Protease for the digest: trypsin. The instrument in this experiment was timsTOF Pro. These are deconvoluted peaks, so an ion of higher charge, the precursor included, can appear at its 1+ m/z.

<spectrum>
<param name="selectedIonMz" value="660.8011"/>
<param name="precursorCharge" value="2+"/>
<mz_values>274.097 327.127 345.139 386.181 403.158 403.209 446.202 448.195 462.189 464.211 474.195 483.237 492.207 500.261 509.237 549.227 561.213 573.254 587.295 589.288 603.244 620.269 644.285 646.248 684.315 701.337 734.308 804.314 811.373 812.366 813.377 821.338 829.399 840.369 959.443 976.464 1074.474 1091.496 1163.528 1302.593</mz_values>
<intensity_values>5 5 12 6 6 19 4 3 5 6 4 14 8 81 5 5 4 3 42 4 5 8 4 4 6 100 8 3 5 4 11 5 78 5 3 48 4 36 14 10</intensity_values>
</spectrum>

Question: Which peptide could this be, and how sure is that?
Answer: ASADFQNSPPMR
Assignment confidence: near certain, 99%

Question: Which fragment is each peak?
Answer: {"b4-H2O": 327.13, "b4": 345.14, "y3-NH3": 386.18, "y3": 403.21, "a5": 464.21, "b5-H2O": 474.20, "y4-NH3": 483.24, "b5": 492.21, "y4": 500.26, "y10-NH3^2": 573.25, "y5": 587.30, "b6-NH3": 603.24, "b6": 620.27, "y6-NH3": 684.32, "y6": 701.34, "b7": 734.31, "b8-NH3": 804.31, "y7-NH3": 812.37, "b8": 821.34, "y7": 829.40, "y8-NH3": 959.44, "y8": 976.46, "y9-NH3": 1074.47, "y9": 1091.50}

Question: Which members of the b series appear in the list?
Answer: b4, b5, b6, b7 and b8.

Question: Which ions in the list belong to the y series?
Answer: y3, y4, y5, y6, y7, y8 and y9.